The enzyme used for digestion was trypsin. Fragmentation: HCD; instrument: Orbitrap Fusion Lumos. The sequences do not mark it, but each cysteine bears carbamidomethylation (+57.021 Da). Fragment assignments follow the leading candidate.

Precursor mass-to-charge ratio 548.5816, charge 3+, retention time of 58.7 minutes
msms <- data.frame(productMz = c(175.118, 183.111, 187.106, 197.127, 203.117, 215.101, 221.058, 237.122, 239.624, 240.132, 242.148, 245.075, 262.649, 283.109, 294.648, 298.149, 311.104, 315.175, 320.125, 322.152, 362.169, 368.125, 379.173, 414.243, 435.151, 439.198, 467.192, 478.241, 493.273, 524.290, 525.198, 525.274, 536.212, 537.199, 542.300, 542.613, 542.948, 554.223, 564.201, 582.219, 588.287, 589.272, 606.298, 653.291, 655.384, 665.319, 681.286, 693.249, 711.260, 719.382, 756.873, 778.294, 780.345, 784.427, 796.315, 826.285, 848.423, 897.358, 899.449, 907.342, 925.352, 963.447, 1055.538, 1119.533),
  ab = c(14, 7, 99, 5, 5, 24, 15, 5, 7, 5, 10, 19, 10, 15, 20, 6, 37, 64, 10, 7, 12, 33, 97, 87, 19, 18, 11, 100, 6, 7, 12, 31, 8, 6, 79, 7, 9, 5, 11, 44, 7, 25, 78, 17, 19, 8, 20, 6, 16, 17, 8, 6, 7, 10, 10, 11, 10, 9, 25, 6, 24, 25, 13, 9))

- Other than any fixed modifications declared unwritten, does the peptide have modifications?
  Reportable modification: yes; dioxidation on M4 and oxidation on M13.

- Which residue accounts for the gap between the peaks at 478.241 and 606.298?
  They sit 128.057 apart, and that matches glutamine (Q) (residue mass 128.059).

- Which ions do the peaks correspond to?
  y1: 175.118
a2: 187.106
b2: 215.101
int(M[Dioxidation]G): 221.058
y4++: 239.624
int(LQ): 242.148
int(DE): 245.075
int(FM[Dioxidation]-CO): 283.109
int(FM[Dioxidation]): 311.104
y3-CH4SO: 315.175
int(M[Dioxidation]GV): 320.125
y2: 322.152
b3: 362.169
int(FM[Dioxidation]G): 368.125
y3: 379.173
y4-CH4SO: 414.243
int(M[Dioxidation]GVD): 435.151
int(VFM[Dioxidation]G): 467.192
y4: 478.241
b4: 525.198
y5-CH4SO: 542.300
a5: 554.223
b5: 582.219
y5-NH3: 589.272
y5: 606.298
a6: 653.291
y6-CH4SO: 655.384
b6: 681.286
y6: 719.382
y7-CH4SO: 784.427
b7: 796.315
y7: 848.423
a8: 897.358
y8-CH4SO: 899.449
b8-H2O: 907.342
b8: 925.352
y8: 963.447
y10-CH4SO: 1055.538
y10: 1119.533

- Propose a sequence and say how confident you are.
  DVFM[Dioxidation]GVDELQVGM[Oxidation]R
Match confidence: probable, 90%

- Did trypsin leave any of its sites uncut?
  None present.

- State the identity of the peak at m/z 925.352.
  The ion b8 accounts for m/z 925.352: the first 8 residues (DVFMGVDE), charge 1+.